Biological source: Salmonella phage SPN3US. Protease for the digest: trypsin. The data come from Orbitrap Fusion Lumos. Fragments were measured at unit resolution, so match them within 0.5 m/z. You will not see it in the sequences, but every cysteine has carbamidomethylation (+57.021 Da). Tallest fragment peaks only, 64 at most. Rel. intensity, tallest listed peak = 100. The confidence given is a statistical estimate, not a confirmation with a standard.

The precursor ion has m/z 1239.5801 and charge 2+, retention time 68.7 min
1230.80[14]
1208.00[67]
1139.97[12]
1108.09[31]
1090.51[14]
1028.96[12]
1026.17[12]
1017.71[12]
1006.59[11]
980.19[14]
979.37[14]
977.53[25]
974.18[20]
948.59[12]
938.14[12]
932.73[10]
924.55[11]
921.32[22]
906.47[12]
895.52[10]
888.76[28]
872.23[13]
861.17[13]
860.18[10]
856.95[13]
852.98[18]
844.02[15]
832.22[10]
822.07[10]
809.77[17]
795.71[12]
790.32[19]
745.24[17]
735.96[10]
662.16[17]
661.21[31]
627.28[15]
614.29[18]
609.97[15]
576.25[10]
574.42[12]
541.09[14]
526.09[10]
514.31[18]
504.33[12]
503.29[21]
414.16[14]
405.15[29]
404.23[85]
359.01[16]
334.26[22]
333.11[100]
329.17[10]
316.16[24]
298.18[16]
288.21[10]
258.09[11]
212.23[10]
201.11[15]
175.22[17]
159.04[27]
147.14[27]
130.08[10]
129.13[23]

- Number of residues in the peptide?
  21 residues long.

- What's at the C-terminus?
  Lysine (K)

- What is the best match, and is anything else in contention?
  VTPNM[Oxidation]STWRPCDQVESAVAWK (very strong, 99%)

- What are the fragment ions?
  - y2, 333.11
- y3, 404.23
- y6, 661.21
- y3+i, 405.15
- imm. W, 159.04
- y1, 147.14
- y2-NH3, 316.16
- y1-H2O, 129.13
- y4, 503.29
- y7, 790.32
- y6+i, 662.16
- b3, 298.18
- b2, 201.11
- parent-H2O(2+), 1230.80
- y5, 574.42

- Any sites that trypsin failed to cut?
  Zero.

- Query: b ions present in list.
  b2 and b3.

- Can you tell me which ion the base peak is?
  m/z 333.11 corresponds to y2, i.e. the last 2 residues (WK), charge 1+.

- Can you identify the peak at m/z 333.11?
  The ion y2 accounts for m/z 333.11: the last 2 residues (WK), charge 1+.